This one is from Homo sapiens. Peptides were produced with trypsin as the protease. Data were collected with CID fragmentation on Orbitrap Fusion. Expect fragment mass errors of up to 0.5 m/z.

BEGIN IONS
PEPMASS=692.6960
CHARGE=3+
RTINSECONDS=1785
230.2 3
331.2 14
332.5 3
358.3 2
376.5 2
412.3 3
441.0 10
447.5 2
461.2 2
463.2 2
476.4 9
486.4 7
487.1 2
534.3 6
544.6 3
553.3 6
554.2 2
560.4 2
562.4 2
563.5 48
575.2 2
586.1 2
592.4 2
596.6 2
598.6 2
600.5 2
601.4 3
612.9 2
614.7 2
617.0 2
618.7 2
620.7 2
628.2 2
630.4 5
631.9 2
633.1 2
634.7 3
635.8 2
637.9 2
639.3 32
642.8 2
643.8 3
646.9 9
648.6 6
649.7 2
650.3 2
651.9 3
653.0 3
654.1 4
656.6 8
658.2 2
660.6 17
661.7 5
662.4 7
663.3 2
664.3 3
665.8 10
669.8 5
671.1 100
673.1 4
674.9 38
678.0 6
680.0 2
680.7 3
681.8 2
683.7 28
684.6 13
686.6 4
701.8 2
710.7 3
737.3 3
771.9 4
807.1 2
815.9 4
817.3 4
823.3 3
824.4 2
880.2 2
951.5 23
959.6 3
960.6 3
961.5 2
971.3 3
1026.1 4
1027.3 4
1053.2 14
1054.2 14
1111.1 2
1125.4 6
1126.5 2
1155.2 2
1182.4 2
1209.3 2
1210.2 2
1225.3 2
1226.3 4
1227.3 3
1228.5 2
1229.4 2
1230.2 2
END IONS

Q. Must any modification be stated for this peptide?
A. Yes. The peptide carries the following: a TMT 6/10/11-plex tag on the N-terminus, carbamidomethylation on C1 and a TMT 6/10/11-plex tag on K17.

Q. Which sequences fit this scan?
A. [+229.1629]-C[+57.0215]APQHGAPGPGPADASK[+229.1629] - high

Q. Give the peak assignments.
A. b6^2+ (441.0), b7^2+ (476.4), y8^2+ (486.4), y3 (534.3), b9^2+ (553.3), y10^2+ (563.5), b11^2+ (630.4), b14^2+ (771.9), y6 (817.3), b5 (823.3), b5 isotope (824.4), b7 (951.5)